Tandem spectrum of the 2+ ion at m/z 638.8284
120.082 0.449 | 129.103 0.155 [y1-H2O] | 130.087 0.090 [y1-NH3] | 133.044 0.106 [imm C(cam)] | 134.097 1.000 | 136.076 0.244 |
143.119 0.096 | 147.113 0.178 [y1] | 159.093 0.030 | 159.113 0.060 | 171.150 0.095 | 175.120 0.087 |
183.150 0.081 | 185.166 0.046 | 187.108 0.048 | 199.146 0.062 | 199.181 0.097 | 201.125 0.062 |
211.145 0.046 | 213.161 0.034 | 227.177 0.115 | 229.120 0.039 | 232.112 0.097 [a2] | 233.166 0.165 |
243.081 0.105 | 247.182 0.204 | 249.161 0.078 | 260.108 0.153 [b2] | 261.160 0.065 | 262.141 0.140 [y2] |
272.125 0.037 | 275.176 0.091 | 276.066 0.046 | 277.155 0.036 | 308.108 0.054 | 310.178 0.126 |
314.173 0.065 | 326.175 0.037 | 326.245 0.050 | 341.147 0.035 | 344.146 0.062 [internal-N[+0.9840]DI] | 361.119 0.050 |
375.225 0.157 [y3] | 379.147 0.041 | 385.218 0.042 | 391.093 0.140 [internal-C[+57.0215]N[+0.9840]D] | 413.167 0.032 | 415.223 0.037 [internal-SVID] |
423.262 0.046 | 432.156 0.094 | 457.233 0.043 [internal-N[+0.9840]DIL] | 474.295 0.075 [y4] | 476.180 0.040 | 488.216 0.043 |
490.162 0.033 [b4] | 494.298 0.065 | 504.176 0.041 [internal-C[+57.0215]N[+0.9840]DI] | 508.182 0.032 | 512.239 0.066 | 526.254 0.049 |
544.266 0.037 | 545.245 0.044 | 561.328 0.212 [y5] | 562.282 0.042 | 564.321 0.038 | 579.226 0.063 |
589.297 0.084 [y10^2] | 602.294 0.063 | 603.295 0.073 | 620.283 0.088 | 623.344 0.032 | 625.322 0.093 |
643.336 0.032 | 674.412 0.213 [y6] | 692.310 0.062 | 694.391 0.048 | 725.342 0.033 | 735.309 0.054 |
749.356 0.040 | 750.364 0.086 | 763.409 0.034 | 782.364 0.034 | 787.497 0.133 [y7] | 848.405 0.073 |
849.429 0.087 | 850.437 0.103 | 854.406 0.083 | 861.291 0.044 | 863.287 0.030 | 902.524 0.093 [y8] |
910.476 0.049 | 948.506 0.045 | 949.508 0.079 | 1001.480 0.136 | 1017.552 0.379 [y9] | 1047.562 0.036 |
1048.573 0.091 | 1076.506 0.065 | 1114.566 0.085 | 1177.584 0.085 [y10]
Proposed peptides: {"VC[+57.0215]N[+0.9840]DILSVIDK": 0.99}
PTMs: carbamidomethylation on C2 and deamidation on N3; Formula: C54H93N13O20S; Mass error: +3.3 ppm; Bond coverage: 10 of 10; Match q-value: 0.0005; Neutral mass: 1275.642 Da

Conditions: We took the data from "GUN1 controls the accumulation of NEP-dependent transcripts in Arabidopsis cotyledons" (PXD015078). The sample material stems from Arabidopsis thaliana. Proteins were proteolysed with trypsin. Tandem mass spectra were obtained on Q Exactive.